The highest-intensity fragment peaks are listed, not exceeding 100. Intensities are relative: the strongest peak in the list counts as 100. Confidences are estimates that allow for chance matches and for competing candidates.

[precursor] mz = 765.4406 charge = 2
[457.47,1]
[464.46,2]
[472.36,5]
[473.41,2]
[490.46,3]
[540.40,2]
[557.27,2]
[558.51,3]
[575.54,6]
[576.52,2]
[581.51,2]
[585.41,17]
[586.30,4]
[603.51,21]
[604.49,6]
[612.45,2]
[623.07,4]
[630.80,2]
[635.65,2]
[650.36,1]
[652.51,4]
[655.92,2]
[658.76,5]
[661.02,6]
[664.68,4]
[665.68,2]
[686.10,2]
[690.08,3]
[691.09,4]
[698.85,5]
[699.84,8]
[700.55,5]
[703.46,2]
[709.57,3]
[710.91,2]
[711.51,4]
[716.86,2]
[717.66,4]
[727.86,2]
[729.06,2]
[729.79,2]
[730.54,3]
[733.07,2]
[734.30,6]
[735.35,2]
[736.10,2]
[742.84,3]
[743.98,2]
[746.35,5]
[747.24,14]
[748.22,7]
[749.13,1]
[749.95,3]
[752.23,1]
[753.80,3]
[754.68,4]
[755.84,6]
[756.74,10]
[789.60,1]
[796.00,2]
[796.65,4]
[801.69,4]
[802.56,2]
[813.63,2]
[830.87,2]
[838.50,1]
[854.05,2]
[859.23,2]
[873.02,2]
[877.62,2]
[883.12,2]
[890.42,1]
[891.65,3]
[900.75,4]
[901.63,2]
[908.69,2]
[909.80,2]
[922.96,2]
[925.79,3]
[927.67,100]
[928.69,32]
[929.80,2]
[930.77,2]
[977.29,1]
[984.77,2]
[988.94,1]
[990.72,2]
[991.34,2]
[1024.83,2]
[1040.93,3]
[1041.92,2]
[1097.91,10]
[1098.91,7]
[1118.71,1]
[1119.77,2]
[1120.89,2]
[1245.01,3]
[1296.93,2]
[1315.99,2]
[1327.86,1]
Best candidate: TLAFGIPILDNISR
Confidence in the match: secure
PTMs: none
Calculated monoisotopic mass: 1528.8613 Da
Precursor error: +3.5 ppm
Bonds covered: 5 of 13
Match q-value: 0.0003
Neutral mass: 1528.867 Da
Residues the ladder does not order: T1-F4, L9-R14
Peak annotations:
490.46 → b5+
575.54 → a6+
585.41 → b6-H2O+
586.30 → b6-H2O+ isotope
603.51 → b6+
700.55 → b7+
717.66 → y6+
756.74 → parent-H2O++
813.63 → b8+
908.69 → b9-H2O+
909.80 → b9-H2O+ isotope
927.67 → y8+
928.69 → y8+ isotope
1097.91 → y10+
1098.91 → y10+ isotope

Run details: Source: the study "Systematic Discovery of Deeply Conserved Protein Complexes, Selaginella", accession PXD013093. Sample from Selaginella moellendorffii. Recorded for this sample: run type: fraction series; material: green tissue; extract: native protein extract, size exclusion chromatography; fraction: SEC fraction 06. Digest: trypsin. Note that the instrument was Orbitrap Fusion Lumos. Fragment tolerance: 0.5 m/z.